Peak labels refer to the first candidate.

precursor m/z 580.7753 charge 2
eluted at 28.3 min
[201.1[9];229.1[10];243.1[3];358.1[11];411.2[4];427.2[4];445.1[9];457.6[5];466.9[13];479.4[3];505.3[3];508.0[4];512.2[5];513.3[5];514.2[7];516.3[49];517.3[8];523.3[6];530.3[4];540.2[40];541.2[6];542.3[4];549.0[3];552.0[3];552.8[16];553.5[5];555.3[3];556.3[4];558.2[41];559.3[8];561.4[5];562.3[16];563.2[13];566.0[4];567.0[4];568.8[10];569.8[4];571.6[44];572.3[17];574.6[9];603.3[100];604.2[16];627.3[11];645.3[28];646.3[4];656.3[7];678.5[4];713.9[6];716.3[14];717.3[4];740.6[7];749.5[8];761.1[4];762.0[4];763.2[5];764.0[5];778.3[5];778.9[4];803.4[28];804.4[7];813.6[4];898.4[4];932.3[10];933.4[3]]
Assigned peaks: 516.3 y4+, 603.3 y5+ +S, 716.3 y6+ +L, 803.4 y7+ +S, 932.3 y8+ +E, 466.9 y8++, 229.1 b2+ +DL, 358.1 b3+ +E, 445.1 b4+ +S, 558.2 b5+ +L, 645.3 b6+ +S, 898.4 b8+ +PR, 427.2 b4-H2O+, 540.2 b5-H2O+, 627.3 b6-H2O+, 201.1 a2+, 530.3 a5+, 571.6 prec-H2O++, 517.3 y4+ isotope, 541.2 b5-H2O+ isotope, 559.3 b5+ isotope, 604.2 y5+ isotope, 646.3 b6+ isotope, 717.3 y6+ isotope, 804.4 y7+ isotope, 933.4 y8+ isotope
Best hit: DLESLSPRED, firm, 99%
PTMs: none | Molecular formula: C47H77N13O21 | Calculated mass: 1159.5357 Da | Error: +0.3 ppm | Intensity explained: 68% | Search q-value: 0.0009 | Observed mass: 1159.536 Da | Termini: one end was not made by the enzyme | Order taken from the database: D1-L2, P7-R8, E9-D10

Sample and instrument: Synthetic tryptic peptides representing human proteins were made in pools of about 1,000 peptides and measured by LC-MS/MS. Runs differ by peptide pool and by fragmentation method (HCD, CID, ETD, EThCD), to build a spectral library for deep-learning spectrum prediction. Sample conditions: run type: standard; material: synthetic tryptic peptide pool. The fragmentation method was CID, and the measurements were made on Orbitrap Fusion ETD. Low-resolution MS/MS; allow 0.5 m/z on fragment masses. Material: synthetic peptides.